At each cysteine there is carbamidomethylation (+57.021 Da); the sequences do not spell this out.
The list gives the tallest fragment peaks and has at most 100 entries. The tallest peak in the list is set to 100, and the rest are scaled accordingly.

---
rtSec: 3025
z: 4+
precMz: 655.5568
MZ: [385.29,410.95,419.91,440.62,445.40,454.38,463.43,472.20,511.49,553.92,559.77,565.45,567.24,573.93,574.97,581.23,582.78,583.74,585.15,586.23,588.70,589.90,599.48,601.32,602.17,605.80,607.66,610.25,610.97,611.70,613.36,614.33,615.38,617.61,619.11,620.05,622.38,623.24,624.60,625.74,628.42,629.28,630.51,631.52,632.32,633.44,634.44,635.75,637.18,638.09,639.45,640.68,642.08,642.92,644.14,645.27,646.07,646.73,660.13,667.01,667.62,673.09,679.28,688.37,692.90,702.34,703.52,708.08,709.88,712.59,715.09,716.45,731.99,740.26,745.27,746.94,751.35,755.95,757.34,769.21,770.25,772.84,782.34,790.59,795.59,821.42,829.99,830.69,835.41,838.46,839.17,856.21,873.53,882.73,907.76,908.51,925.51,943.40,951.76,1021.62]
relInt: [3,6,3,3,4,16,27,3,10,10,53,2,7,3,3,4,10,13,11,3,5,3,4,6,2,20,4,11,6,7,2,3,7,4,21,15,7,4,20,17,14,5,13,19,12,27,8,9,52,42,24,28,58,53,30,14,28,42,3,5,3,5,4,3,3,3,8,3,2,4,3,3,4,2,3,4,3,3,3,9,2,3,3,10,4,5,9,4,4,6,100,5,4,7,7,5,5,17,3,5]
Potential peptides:
- HDASSSPSSSPSSSPSIPNNDAVHVR (firm)
PTMs: none | Theoretical neutral mass: 2618.1957 Da | Precursor error: +0.9 ppm | Backbone bonds with an ion: 7 of 25 | Protein match: Protein ZDS1 (ZDS1, P50111) | Residues: 594-619 | Measured neutral mass: 2618.198 Da | Order not fixed by the main ion series: H1-S6, S14-I17, P18-R26
Peak labels: y9²⁺ 511.49, y16³⁺ 559.77, b6 585.15, b6+i 586.23, y19³⁺ 646.73, y13²⁺ 703.52, b8 769.21, b8+i 770.25, y15²⁺ 790.59, y16²⁺ 839.17, b10 943.40, y9 1021.62

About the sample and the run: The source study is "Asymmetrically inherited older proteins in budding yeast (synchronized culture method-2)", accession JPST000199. Sample origin: Saccharomyces cerevisiae. The proteins were cleaved with trypsin. Instrument used: LTQ Orbitrap. Fragment m/z values are accurate only to about 0.5.